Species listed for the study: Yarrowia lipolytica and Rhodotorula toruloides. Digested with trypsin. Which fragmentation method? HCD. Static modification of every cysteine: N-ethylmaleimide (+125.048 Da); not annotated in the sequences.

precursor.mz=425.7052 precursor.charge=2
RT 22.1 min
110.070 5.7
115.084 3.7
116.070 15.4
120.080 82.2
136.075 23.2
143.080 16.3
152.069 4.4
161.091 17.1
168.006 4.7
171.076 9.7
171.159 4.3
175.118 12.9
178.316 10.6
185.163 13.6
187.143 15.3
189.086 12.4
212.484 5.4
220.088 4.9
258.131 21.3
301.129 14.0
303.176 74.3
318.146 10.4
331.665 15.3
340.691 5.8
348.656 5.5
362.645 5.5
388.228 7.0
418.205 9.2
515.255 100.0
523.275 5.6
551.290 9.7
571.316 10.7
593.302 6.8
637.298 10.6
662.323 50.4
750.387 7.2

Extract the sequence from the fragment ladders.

At charge 2+, a precursor m/z of 425.7052 gives a neutral mass of 849.396 Da.

y series, C-terminal residue first, counted from water plus a proton (19.018):
y1 175.118: +156.100 = R
y2 303.176: +128.058 = Q
y3 418.205: +115.029 = D
y4 515.255: +97.050 = P
y5 662.323: +147.068 = F
Between the last y ion and the whole peptide (MH+): 188.08 = possibly G + M, or S + T (order not shown)

That gives [188.08]FPDQR; these steps do not settle the rest.

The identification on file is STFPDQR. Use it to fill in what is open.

Gap 188.08 -> ST (188.080)
Whole peptide: calculated 849.398 Da, measured 849.396.

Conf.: 99%
Fragment assignments: F immonium = 120.080; a2 = 161.091; b2-H2O = 171.076; y1 = 175.118; b2 = 189.086; y4^2 = 258.131; y2 = 303.176; b3-H2O = 318.146; y5^2 = 331.665; y3 = 418.205; y4 = 515.255; y5 = 662.323